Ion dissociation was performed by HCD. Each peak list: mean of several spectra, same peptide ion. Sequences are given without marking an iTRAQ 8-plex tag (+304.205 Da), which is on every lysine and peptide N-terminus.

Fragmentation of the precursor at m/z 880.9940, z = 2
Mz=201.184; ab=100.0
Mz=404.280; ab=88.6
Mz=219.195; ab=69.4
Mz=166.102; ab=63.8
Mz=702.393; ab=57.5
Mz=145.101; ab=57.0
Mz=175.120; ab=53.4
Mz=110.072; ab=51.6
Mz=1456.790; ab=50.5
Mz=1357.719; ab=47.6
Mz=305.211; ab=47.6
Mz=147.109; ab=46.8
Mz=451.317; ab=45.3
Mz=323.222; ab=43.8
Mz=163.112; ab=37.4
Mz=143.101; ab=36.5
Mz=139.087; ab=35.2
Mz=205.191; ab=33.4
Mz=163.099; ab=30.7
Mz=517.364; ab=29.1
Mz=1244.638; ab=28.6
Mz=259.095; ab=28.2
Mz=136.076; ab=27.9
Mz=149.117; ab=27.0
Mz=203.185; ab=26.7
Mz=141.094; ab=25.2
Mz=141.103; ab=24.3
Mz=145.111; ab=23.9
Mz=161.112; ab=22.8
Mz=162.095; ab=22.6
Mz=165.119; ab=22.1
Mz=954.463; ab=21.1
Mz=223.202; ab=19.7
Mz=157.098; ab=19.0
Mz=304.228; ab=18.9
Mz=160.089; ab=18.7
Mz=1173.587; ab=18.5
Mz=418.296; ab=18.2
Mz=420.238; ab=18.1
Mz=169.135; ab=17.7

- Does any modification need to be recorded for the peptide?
  Nope.

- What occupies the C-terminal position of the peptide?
  Residue: arginine (R).

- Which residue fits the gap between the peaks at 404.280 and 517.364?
  Gap 113.084: leucine or isoleucine (L/I), residue mass 113.084.

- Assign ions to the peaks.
  175.120	y1 +R
702.393	y6
1173.587	y10
1244.638	y11 +A
404.280	b1 +V
517.364	b2 +L
305.211	cleaved tag

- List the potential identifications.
  VLANELDALNQTR
Match confidence: 99%